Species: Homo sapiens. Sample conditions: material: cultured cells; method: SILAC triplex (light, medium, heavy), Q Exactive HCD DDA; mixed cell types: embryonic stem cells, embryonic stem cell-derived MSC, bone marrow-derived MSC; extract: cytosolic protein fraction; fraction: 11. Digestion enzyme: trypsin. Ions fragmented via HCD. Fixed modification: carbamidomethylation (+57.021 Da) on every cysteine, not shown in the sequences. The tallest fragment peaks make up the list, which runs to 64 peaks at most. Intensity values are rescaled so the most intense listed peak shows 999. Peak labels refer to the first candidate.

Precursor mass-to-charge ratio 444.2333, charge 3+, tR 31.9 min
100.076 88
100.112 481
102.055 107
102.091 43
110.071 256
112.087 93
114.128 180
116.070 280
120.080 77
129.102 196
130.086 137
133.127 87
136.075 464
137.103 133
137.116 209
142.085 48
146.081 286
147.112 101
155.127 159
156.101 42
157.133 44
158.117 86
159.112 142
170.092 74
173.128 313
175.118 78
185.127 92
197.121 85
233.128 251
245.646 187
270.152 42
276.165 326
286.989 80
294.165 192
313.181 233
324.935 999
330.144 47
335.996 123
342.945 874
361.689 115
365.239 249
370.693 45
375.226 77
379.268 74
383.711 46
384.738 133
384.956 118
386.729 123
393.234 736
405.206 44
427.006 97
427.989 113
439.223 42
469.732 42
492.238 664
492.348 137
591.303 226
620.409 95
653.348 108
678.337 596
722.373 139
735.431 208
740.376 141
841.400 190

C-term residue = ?
Arginine (R)

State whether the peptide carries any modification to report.
No, there is none to report.

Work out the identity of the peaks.
y1 +R: 175.12
y2 +T: 276.17
y3 +E: 405.21
y4 +S: 492.24
y5 +V: 591.30
y6 +S: 678.34
y7 +Y: 841.40
y8²⁺ +P: 469.73
b2 +RH: 294.17
b3 +V: 393.23
b3²⁺: 197.12
b4²⁺ +P: 245.65
b5 +Y: 653.35
b6 +S: 740.38
b6²⁺: 370.69
b3-H2O: 375.23
b6-H2O: 722.37
b6-H2O²⁺: 361.69
a3: 365.24
Imm-E: 102.06
Imm-H: 110.07
Imm-R-NH3: 112.09
Imm-Y: 136.08

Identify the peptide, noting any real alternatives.
RHVPYSVSETR [0.99]

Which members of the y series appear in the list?
y1, y2, y3, y4, y5, y6, y7 and y8.

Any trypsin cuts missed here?
The chain stayed uncut after R1, which makes 1.

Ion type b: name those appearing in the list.
b2, b3, b4, b5 and b6.

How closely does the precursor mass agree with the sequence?
The calculated m/z equals 444.2336; accordingly, the error equals -0.7 ppm.